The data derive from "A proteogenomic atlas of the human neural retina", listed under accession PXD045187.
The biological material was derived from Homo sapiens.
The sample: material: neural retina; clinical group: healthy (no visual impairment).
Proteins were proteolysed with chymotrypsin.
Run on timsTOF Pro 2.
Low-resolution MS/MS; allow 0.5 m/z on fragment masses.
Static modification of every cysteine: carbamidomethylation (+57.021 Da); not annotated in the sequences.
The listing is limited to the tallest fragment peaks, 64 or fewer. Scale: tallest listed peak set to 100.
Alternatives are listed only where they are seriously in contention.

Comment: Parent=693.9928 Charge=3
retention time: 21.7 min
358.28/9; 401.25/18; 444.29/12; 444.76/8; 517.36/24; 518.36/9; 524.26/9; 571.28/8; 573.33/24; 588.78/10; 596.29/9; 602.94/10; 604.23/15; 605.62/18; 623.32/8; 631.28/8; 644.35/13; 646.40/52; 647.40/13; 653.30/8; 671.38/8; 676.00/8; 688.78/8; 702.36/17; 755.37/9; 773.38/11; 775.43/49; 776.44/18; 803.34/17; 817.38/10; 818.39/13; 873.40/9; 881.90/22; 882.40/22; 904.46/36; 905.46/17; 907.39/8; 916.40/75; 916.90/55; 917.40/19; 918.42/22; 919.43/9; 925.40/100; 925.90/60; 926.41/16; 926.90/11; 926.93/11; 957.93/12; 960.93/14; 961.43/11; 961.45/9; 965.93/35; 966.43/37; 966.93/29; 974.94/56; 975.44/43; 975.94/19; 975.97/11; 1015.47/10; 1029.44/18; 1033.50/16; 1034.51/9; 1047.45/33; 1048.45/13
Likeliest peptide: AKMIEEDTEEEEEKASVL (confident, 99%)
Modified residues: none
Theoretical neutral mass: 2078.9565 Da
Precursor error: +0.0 ppm
Matched intensity: 55%
Bond coverage: 13 of 17
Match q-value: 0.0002
Protein match: Complexin-3 (CPLX3, Q8WVH0)
Species: Homo sapiens
Measured neutral mass: 2078.957 Da
Assigned peaks: {"444.29": "b4+", "517.36": "y5+", "518.36": "y5+ iso1", "524.26": "b9++", "573.33": "b5+", "588.78": "b10++", "623.32": "y11-H2O++", "646.40": "y6+", "647.40": "y6+ iso1", "653.30": "b11++", "702.36": "b6+", "775.43": "y7+", "776.44": "y7+ iso1", "817.38": "b7+", "881.90": "b15++", "904.46": "y8+", "905.46": "y8+ iso1", "916.40": "b16-H2O++", "918.42": "b8+", "919.43": "b8+ iso1", "925.40": "b16++", "965.93": "b17-H2O++", "974.94": "b17++", "1029.44": "b9-H2O+", "1033.50": "y9+", "1034.51": "y9+ iso1", "1047.45": "b9+", "1048.45": "b9+ iso1"}